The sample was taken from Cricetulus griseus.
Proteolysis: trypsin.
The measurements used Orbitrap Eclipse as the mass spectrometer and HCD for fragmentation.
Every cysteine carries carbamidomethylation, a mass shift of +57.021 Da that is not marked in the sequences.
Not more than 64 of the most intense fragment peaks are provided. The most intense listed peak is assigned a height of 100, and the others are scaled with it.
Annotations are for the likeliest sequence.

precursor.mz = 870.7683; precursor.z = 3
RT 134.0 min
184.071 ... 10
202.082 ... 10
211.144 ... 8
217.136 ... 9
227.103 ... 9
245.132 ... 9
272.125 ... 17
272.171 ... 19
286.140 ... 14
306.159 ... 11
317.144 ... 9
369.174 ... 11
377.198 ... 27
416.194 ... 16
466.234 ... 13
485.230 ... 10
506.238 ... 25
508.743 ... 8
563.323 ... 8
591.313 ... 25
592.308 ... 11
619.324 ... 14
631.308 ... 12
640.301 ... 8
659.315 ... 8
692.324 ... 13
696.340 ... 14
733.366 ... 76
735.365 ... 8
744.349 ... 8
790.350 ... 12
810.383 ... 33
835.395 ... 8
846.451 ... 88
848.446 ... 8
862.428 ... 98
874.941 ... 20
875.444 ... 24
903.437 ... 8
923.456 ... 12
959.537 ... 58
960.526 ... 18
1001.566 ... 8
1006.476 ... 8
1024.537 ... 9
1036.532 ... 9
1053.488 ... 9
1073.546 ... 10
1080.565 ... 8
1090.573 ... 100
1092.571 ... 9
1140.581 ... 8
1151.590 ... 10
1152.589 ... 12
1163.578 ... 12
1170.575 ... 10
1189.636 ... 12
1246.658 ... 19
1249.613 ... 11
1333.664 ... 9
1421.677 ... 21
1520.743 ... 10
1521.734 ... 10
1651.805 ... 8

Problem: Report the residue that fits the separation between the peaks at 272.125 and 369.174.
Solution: The residue mass of proline (P) is 97.053, which matches the gap of 97.049.

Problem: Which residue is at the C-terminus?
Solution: Arginine (R).

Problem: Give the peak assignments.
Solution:
* 306.159 = y2 +MR
* 377.198 = y3 +A
* 506.238 = y4 +E
* 619.324 = y5 +L
* 733.366 = y6 +N
* 846.451 = y7 +L
* 959.537 = y8 +L
* 1090.573 = y9 +M
* 1189.636 = y10 +V
* 1246.658 = y11 +G
* 874.941 = y16++
* 1024.537 = y19++ +EGL
* 272.125 = b3 +VGD
* 369.174 = b4 +P
* 466.234 = b5 +P
* 692.324 = b7 +PE
* 862.428 = b9 +GL
* 1163.578 = b12 +PGF
* 1421.677 = b15 +NSG
* 1520.743 = b16 +V
* 1651.805 = b17 +M
* 1073.546 = y9-NH3
* 184.071 = internal-NS-H2O
* 202.082 = internal-NS
* 211.144 = internal-LP
* 217.136 = internal-ML-CO
* 227.103 = internal-PE
* 245.132 = internal-ML
* 416.194 = internal-PGFN
* 591.313 = internal-PPPEGL
* 875.444 = y16++ isotope

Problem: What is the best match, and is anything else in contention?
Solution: VGDPPPEGLPGFNSGVMLLNLEAMR (99%)